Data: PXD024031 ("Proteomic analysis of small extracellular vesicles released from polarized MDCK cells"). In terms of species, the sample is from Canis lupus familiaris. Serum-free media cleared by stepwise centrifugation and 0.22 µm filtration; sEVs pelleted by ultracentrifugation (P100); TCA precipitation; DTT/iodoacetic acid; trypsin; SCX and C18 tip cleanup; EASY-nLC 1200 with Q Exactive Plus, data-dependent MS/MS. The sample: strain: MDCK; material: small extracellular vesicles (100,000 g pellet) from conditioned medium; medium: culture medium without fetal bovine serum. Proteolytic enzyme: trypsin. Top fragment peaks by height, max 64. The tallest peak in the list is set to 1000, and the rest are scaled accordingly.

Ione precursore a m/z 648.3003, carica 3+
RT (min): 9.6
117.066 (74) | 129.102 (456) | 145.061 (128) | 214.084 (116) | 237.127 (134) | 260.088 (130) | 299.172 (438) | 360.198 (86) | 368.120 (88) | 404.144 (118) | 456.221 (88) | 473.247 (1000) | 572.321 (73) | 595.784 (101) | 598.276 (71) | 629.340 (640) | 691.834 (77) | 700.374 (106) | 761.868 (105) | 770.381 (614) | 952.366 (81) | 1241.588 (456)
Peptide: GSSGDP[Oxidation]GKP[Oxidation]GEAGNAGVP[Oxidation]GQR (40%)
Explained peaks:
117.066 (74) <a2> | 129.102 (456) <none> | 145.061 (128) <b2> | 214.084 (116) <b3-H2O> | 237.127 (134) <y4++> | 260.088 (130) <internal-SGD> | 299.172 (438) <internal-P[Oxidation]GK> | 360.198 (86) <y3> | 368.120 (88) <none> | 404.144 (118) <b5> | 456.221 (88) <y4-NH3> | 473.247 (1000) <y4> | 572.321 (73) <y5> | 595.784 (101) <none> | 598.276 (71) <none> | 629.340 (640) <y6> | 691.834 (77) <none> | 700.374 (106) <y7> | 761.868 (105) <y16-NH3++> | 770.381 (614) <y16++> | 952.366 (81) <none> | 1241.588 (456) <y13>